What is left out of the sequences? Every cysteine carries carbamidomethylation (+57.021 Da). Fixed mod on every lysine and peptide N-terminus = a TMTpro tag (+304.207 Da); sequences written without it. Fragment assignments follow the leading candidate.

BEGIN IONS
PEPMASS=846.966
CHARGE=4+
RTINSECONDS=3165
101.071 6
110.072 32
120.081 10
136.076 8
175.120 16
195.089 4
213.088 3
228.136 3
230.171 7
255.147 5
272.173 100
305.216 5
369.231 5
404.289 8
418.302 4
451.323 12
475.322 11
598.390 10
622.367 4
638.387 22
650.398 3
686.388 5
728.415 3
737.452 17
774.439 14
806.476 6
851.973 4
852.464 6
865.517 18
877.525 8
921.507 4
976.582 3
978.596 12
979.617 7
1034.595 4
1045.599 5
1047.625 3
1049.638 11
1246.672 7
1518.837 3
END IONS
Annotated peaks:
101.071	imm Q
110.072	imm H
120.081	imm F
136.076	imm Y
175.120	y1
195.089	internal-HG
213.088	internal-PD
228.136	internal-VQ
255.147	y2-17
272.173	y2
305.216	whole tag
404.289	b1
475.322	b2
622.367	b9^2
638.387	b3
686.388	b10^2
728.415	b11-17^2
737.452	b4
774.439	internal-PEKD
806.476	internal-FPEK
851.973	b13-18^2
852.464	b13-17^2
865.517	b5
978.596	b6
1045.599	y6
1049.638	b7
Leading candidate: VAYVQLAHGQTFTFPDLFPEKDPR
ID confidence: 99%
Close rivals: none in contention
Modifications: only the fixed ones | Formula: C146[13C]14H240N34[15N]4O42 | Calculated monoisotopic mass: 3383.8163 Da | Bonds covered: 12 of 23 | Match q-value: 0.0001 | Organism: Mus musculus | Measured neutral mass: 3383.835 Da | Order not fixed by the main ion series: H8-G9, T11-F18, P19-D22

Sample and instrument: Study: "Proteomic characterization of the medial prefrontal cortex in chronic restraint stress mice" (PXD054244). Source organism: Mus musculus. Recorded for this sample: material: medial prefrontal cortex. Digestion was done with trypsin. Tandem mass spectra were obtained on Orbitrap Fusion Lumos.